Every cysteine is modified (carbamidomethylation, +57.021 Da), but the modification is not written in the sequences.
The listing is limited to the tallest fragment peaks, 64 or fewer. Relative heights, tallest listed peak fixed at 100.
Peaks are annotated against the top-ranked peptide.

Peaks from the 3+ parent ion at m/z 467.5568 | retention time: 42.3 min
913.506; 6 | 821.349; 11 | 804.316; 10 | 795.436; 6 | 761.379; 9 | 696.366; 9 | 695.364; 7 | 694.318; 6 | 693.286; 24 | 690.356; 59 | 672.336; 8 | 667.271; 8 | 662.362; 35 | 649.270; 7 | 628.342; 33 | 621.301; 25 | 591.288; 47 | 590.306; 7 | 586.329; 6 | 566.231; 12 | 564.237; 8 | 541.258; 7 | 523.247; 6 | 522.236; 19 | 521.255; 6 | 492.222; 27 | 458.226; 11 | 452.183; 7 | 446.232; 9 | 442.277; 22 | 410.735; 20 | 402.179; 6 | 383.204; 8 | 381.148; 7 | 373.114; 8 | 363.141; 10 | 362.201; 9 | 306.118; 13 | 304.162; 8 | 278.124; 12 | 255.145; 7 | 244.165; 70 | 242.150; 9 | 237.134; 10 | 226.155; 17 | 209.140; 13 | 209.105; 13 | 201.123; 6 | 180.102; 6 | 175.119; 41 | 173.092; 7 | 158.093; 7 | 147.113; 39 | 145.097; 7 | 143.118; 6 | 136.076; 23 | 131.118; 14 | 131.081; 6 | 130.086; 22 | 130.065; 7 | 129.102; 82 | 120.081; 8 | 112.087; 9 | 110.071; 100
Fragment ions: y(1) (147.113), y(3) (362.201), y(4) (522.236), y(5) (621.301), b(2) (209.105), b(4) (381.148), b(5) (452.183), b(6) (566.231), b(7) (667.271), y(1)-H2O (129.102), y(1)-NH3 (130.086), y(3)-NH3++ (173.092), b(4)-H2O (363.141), b(7)-H2O (649.270), immonium H (110.071)
Matches:
1. AHGDANTIVCNTK [0.99]
Mods: only the fixed ones | Molecular formula: C56H93N19O21S | Error: -2.0 ppm | Share of listed intensity explained: 34% | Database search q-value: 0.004 | From protein: Galectin-1 (Lgals1, P16045) | Precursor neutral mass: 1399.649 Da | Residues whose order the peaks leave open: A1-H2, G3-D4, N11-T12

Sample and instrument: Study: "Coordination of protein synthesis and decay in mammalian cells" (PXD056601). The sample analysed here came from Mus musculus. Digestion of the proteins employed trypsin. Spectra were recorded on Orbitrap Exploris 480 using HCD fragmentation.